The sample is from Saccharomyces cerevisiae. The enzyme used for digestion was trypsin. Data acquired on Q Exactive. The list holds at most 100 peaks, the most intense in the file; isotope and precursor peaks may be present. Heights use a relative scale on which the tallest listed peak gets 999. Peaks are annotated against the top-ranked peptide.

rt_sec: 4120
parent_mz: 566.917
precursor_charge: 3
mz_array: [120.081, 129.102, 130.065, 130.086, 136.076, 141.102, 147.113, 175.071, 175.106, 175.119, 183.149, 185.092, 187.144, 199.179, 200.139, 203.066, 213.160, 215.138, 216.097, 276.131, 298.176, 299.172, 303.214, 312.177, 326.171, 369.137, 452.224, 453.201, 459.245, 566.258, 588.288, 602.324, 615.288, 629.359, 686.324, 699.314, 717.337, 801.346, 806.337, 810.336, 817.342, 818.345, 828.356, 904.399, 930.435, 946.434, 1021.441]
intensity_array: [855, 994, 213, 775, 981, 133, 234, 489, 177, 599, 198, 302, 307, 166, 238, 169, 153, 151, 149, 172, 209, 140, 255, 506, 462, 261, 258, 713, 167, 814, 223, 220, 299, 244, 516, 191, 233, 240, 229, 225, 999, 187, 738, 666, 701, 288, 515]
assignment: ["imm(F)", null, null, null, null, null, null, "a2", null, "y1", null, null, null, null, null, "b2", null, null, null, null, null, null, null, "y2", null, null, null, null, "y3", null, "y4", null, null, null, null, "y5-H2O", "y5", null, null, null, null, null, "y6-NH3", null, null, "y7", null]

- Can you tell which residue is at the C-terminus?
  R, arginine.

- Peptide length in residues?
  It has 14 residues.

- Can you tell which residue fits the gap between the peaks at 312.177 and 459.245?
  The interval measures 147.068 and matches phenylalanine (F), residue mass 147.068.

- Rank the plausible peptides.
  1. DSSQTSFTQEEFHR | 0.99

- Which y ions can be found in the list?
  y1, y2, y3, y4, y5 and y7.